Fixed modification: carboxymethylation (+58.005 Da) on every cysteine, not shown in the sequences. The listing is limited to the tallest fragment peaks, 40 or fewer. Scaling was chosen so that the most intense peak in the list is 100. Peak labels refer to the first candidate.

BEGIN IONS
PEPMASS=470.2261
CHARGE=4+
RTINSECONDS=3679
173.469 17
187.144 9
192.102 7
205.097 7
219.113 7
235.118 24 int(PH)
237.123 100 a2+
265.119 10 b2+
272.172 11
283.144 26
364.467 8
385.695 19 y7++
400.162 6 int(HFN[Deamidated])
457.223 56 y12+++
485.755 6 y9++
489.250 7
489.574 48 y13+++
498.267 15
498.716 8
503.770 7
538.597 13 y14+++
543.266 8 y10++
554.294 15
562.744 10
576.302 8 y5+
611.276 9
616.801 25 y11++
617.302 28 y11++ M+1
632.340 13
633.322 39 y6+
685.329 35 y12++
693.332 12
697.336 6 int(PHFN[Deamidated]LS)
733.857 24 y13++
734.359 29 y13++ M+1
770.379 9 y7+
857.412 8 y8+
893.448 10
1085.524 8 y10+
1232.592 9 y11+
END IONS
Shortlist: {"TYFPHFN[Deamidated]LSHGSDQVK": "99%"}
Modifications: deamidation on N7; Formula: C86H120N22O26; Mass error: +0.5 ppm

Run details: The sample was prepared from Sus scrofa. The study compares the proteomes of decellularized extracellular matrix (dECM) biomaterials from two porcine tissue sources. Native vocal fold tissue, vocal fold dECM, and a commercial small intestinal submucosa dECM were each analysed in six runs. Experimental condition: material: vocal fold; treatment: native (not decellularized). Protein digestion was performed with trypsin. MS instrument: Orbitrap Fusion.